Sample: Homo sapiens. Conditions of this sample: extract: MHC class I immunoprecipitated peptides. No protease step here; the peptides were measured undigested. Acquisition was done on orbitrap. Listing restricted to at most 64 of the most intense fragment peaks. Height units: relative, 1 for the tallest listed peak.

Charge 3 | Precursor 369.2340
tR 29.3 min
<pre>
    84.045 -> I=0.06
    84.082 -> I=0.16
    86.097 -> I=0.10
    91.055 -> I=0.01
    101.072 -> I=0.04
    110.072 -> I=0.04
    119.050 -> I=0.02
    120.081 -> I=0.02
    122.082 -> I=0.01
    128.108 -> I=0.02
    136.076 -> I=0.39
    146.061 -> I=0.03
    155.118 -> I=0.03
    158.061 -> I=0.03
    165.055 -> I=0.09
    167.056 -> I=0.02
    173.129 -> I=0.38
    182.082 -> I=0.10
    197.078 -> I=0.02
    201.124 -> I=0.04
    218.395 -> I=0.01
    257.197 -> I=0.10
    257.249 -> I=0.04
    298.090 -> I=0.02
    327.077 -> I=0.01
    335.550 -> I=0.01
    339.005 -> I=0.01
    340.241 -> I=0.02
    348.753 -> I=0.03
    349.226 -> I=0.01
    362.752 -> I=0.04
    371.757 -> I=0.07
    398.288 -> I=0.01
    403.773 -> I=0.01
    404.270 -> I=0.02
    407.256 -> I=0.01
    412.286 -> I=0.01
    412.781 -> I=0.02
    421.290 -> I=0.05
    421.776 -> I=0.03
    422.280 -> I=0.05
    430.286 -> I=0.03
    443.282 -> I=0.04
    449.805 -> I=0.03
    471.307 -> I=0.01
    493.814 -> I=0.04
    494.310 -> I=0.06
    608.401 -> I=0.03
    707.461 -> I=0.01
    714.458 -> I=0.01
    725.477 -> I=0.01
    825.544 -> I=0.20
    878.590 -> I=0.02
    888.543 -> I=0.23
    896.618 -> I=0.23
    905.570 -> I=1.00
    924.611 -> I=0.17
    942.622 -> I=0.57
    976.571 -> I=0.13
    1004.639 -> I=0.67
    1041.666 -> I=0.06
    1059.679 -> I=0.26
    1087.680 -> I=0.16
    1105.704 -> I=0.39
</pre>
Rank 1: TVARIRKVY
Conf.: 99%
Modifications: none
Elemental formula: C50H88N16O12
Precursor mass error: +3.1 ppm
Matched intensity: 57%
Backbone bonds with an ion: 5 of 8
Protein match: WD repeat and FYVE domain-containing protein 3 (WDFY3, Q8IZQ1)
Order taken from the database: A3-R6
Fragment annotation:
<pre>
    84.045 -> I=0.06 <?>
    84.082 -> I=0.16 <imm K-NH3>
    86.097 -> I=0.10 <imm L/I>
    91.055 -> I=0.01 <?>
    101.072 -> I=0.04 <?>
    110.072 -> I=0.04 <?>
    119.050 -> I=0.02 <?>
    120.081 -> I=0.02 <?>
    122.082 -> I=0.01 <?>
    128.108 -> I=0.02 <?>
    136.076 -> I=0.39 <imm Y>
    146.061 -> I=0.03 <?>
    155.118 -> I=0.03 <?>
    158.061 -> I=0.03 <?>
    165.055 -> I=0.09 <?>
    167.056 -> I=0.02 <?>
    173.129 -> I=0.38 <a2+>
    182.082 -> I=0.10 <y1+>
    197.078 -> I=0.02 <?>
    201.124 -> I=0.04 <b2+>
    218.395 -> I=0.01 <?>
    257.197 -> I=0.10 <?>
    257.249 -> I=0.04 <?>
    298.090 -> I=0.02 <?>
    327.077 -> I=0.01 <?>
    335.550 -> I=0.01 <y8+++>
    339.005 -> I=0.01 <?>
    340.241 -> I=0.02 <?>
    348.753 -> I=0.03 <?>
    349.226 -> I=0.01 <b6++>
    362.752 -> I=0.04 <?>
    371.757 -> I=0.07 <?>
    398.288 -> I=0.01 <internal IRK>
    403.773 -> I=0.01 <?>
    404.270 -> I=0.02 <b7-H2O++>
    407.256 -> I=0.01 <?>
    412.286 -> I=0.01 <?>
    412.781 -> I=0.02 <?>
    421.290 -> I=0.05 <?>
    421.776 -> I=0.03 <?>
    422.280 -> I=0.05 <?>
    430.286 -> I=0.03 <?>
    443.282 -> I=0.04 <?>
    449.805 -> I=0.03 <?>
    471.307 -> I=0.01 <?>
    493.814 -> I=0.04 <?>
    494.310 -> I=0.06 <y8-NH3++>
    608.401 -> I=0.03 <?>
    707.461 -> I=0.01 <?>
    714.458 -> I=0.01 <?>
    725.477 -> I=0.01 <?>
    825.544 -> I=0.20 <b7+>
    878.590 -> I=0.02 <?>
    888.543 -> I=0.23 <y7-NH3+>
    896.618 -> I=0.23 <a8+>
    905.570 -> I=1.00 <y7+>
    924.611 -> I=0.17 <b8+>
    942.622 -> I=0.57 <?>
    976.571 -> I=0.13 <?>
    1004.639 -> I=0.67 <y8+>
    1041.666 -> I=0.06 <?>
    1059.679 -> I=0.26 <?>
    1087.680 -> I=0.16 <?>
    1105.704 -> I=0.39 <?>
</pre>